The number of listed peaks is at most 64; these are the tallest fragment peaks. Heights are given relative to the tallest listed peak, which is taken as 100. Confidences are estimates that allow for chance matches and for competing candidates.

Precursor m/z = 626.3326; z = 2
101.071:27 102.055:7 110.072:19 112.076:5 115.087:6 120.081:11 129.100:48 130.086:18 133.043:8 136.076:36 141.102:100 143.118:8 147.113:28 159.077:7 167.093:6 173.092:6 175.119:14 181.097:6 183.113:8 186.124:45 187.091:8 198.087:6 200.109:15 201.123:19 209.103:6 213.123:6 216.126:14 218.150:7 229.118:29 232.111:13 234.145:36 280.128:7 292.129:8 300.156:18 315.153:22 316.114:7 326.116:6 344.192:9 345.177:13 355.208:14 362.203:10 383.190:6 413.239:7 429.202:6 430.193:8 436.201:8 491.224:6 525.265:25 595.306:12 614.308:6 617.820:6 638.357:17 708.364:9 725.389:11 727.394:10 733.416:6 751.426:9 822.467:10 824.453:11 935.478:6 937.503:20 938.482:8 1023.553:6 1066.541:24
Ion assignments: {"b1": 186.124, "y2": 234.145, "immonium Y": 136.076, "y1": 147.113, "immonium Q": 101.071, "y4": 525.265, "y9": 1066.541, "y8": 937.503, "y1-NH3": 130.086, "int(DAL)": 300.156, "y5": 638.357, "y3-NH3": 345.177, "b6": 727.394, "y3": 362.203, "y7": 822.467, "y3-H2O": 344.192, "y6": 751.426, "b3": 430.193, "immonium E": 102.055, "int(EDA)": 316.114, "int(DALL)": 413.239, "b5": 614.308, "precursor-NH3^2+": 617.820, "y6-H2O": 733.416}
Possible peptides:
- [+57.0215]-KEDALLYQSK | 80%
- K[+57.0215]EDALLYQSK | 10%
Protein: Emerin (EMD, P50402)
Precursor neutral mass: 1250.651 Da

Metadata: The sample was taken from Homo sapiens. Sample conditions: strain: U2OS; material: cells; genotype: stable expression of 3xFlag-tagged C3orf33; treatment: anti-Flag affinity purification; medium: DMEM high glucose with 10% FBS; extract: anti-Flag bead eluate (3xFlag peptide competition). The proteins underwent trypsin digestion. The mass spectrometer was Q Exactive.